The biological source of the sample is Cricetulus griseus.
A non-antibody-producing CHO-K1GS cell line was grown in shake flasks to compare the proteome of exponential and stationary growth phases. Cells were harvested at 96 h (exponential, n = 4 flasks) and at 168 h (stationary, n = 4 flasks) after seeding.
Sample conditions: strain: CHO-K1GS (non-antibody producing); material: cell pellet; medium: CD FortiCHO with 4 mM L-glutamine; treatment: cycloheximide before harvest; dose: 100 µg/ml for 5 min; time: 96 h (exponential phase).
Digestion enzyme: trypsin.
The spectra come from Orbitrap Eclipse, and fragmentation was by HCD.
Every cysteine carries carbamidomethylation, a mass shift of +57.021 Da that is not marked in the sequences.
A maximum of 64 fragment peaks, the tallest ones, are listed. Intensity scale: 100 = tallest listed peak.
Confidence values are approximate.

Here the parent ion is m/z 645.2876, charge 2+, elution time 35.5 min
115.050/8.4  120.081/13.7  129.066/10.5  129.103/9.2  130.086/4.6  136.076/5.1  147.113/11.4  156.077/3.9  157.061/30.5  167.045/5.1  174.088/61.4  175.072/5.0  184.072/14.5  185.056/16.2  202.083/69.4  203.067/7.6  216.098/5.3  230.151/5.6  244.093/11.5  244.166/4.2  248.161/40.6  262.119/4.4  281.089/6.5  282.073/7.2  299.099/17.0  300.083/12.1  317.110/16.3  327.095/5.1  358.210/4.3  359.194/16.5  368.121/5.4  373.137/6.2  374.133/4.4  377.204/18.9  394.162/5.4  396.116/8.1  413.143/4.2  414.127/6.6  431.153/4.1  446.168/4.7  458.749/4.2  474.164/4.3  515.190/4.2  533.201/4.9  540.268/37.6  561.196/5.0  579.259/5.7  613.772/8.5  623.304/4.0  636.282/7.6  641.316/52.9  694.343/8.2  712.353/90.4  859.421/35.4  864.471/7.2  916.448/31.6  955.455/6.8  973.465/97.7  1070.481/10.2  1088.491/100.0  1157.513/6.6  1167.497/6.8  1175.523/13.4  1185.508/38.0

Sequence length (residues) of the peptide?
The peptide is 12 residues long.

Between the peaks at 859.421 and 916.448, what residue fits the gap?
The spacing of 57.027 matches glycine (G), whose residue mass is 57.021.

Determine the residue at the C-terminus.
K (lysine).

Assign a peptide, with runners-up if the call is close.
NSDGGFATYETK
ID confidence: firm
Close rivals: -

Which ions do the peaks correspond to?
1088.491: y10
973.465: y9
712.353: y6
202.083: b2
174.088: a2
641.316: y5
248.161: y2
540.268: y4
859.421: y7
916.448: y8
377.204: y3
299.099: b3-H2O
359.194: y3-H2O
317.110: b3
185.056: b2-NH3
184.072: b2-H2O
120.081: F immonium
1175.523: y11
300.083: b3-NH3
147.113: y1
1070.481: y10-H2O
129.103: y1-H2O
115.050: int GG
694.343: y6-H2O
203.067: int SD
636.282: prec-H2O²⁺
955.455: y9-H2O
1157.513: y11-H2O
414.127: b5-NH3
579.259: y11-H2O²⁺
230.151: y2-H2O
394.162: int TYE
136.076: Y immonium
175.072: int SD-CO
561.196: b6-NH3
130.086: y1-NH3
374.133: b4
262.119: int GGF
413.143: b5-H2O
431.153: b5
623.304: y5-H2O

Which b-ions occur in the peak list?
b2, b3, b4 and b5.

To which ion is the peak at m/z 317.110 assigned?
The ion at m/z 317.110 is b3, corresponding to the first 3 residues (NSD), charge 1+.

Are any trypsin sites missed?
Zero missed sites.

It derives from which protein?
Terpene cyclase/mutase family member (Lss, G3H8Y0), residues 497 to 508.